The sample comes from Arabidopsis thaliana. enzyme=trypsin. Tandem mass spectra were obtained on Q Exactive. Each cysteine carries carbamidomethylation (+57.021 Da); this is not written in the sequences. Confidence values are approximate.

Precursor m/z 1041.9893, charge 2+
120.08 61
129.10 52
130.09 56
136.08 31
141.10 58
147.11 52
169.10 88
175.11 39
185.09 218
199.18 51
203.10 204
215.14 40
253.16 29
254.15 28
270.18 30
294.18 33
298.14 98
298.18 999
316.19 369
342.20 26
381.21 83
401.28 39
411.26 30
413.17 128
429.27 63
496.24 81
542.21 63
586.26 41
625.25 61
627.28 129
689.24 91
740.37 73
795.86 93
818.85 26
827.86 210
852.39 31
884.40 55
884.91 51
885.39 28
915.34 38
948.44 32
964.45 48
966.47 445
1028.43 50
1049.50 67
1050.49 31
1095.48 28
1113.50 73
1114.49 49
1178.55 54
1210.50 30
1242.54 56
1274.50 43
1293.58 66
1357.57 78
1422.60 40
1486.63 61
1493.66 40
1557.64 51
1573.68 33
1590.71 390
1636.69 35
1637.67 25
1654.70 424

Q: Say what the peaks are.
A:
147.11,y1
294.18,y2
381.21,y3
496.24,y4
627.28,y5
740.37,y6
966.47,y8
1113.50,y9
1242.54,y10
1357.57,y11
1557.64,y13
1654.70,y14
827.86,y14²⁺
884.40,y15²⁺
203.10,b2
316.19,b3
429.27,b4
129.10,y1-H2O
130.09,y1-NH3
852.39,y7-NH3
1049.50,y9-CH4SO
1178.55,y10-CH4SO
1293.58,y11-CH4SO
1493.66,y13-CH4SO
1590.71,y14-CH4SO
1636.69,y14-H2O
1637.67,y14-NH3
795.86,y14-CH4SO²⁺
818.85,y14-H2O²⁺
185.09,b2-H2O
298.18,b3-H2O
411.26,b4-H2O
175.11,a2
401.28,a4
141.10,internal PA-CO
169.10,internal PA
215.14,internal TI
298.14,internal PAE
413.17,internal PAED
542.21,internal PAEDE
586.26,internal PEIMD
689.24,internal PAEDEM(ox)
120.08,Imm-F

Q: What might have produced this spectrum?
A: TTILPAEDEM(ox)PEIMDSFK
Estimated probability: 0.99